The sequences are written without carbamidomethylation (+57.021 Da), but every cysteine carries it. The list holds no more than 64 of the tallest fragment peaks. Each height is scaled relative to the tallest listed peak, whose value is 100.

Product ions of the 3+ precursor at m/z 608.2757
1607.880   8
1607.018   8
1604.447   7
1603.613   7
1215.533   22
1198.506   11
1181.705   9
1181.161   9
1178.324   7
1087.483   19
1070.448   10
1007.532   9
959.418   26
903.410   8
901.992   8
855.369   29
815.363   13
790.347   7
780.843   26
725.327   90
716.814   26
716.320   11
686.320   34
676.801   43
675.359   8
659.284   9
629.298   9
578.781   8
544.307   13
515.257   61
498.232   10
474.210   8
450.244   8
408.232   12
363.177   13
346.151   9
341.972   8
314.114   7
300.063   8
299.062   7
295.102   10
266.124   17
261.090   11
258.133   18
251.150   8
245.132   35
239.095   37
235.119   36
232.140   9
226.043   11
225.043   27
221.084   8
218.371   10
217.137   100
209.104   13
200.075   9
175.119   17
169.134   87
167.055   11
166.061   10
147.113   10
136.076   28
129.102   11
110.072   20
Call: IMEPHQQGSEGNPNER 0.99
Mods: none
Formula: C73H115N25O28S
Theoretical neutral mass: 1821.8064 Da
Precursor error: -0.6 ppm
Backbone bonds with an ion: 12 of 15
Source protein: PolyC-binding proteins alphaCP-1 and related KH domain proteins (A0A0F7SRG1)
Protein positions: 356-371
Measured neutral mass: 1821.805 Da
Residues whose order the peaks leave open: G8-S9, P13-E15
Identified fragments: y1 = 175.119; y4 = 515.257; y4^2 = 258.133; y5 = 629.298; y6 = 686.320; y7 = 815.363; y9 = 959.418; y10 = 1087.483; y11 = 1215.533; y12^2 = 676.801; y13^2 = 725.327; y15^2 = 855.369; b2 = 245.132; y4-17 = 498.232; y10-17 = 1070.448; y11-17 = 1198.506; y13-18^2 = 716.320; y13-17^2 = 716.814; y14-18^2 = 780.843; b8-18 = 903.410; a2 = 217.137; internal-PH = 235.119; internal-ME = 261.090; internal-HQ = 266.124; internal-PHQ = 363.177; Imm-H = 110.072

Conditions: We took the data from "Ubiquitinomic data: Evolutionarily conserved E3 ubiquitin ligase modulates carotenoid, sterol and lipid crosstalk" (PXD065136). Sample species: Phaffia rhodozyma. Sample details: strain: CBS 6938; genotype: wild type; material: cells; time: 12 h culture; extract: K-ε-GG ubiquitin remnant peptide enrichment. Proteolysis: trypsin. For these measurements the instrument was Q Exactive HF-X and fragmentation was done by HCD.